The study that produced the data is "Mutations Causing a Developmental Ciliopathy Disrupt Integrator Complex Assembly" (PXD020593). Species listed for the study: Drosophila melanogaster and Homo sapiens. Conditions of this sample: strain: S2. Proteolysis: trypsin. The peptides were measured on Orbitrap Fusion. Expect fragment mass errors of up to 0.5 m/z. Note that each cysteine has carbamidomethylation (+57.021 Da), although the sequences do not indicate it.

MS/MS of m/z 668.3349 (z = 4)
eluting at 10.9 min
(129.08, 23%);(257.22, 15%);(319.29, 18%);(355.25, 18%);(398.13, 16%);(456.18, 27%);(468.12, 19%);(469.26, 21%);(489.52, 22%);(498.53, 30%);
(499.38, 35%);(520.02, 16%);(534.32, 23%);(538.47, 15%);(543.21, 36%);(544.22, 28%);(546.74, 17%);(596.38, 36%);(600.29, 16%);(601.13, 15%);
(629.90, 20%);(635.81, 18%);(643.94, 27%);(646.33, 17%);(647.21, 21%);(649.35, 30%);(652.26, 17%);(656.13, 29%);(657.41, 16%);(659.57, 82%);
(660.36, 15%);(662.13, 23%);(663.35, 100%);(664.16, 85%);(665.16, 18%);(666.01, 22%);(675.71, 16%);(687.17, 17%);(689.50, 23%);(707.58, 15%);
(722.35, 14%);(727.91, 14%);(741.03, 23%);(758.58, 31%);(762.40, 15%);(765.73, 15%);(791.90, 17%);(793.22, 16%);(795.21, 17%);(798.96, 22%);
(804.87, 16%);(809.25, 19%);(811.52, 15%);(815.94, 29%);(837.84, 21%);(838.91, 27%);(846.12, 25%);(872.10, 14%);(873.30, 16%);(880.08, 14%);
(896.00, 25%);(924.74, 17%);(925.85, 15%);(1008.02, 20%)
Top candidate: RVVLKPTSN[+0.9840]GSSSSGGDQQQLSHSGR (fairly high, 90%)
Molecular formula: C107H180N38O42
Precursor mass error: -0.5 ppm
Share of listed intensity explained: 28%
Bond coverage: 14 of 25
Order not shown by the fragments: L4-K5, P6-N9, S13-G16, S24-R26
Annotated peaks: 319.29 [y3] | 456.18 [y4] | 543.21 [y5] | 656.13 [y6] | 722.35 [y14++] | 765.73 [y15++] | 809.25 [y16++] | 837.84 [y17++] | 838.91 [y25+++] | 355.25 [b3] | 596.38 [b5] | 498.53 [b9++] | 758.58 [b16++] | 815.94 [b17++] | 880.08 [b18++] | 1008.02 [b20++] | 129.08 [a1 or b2++] | 468.12 [b4 or b14+++]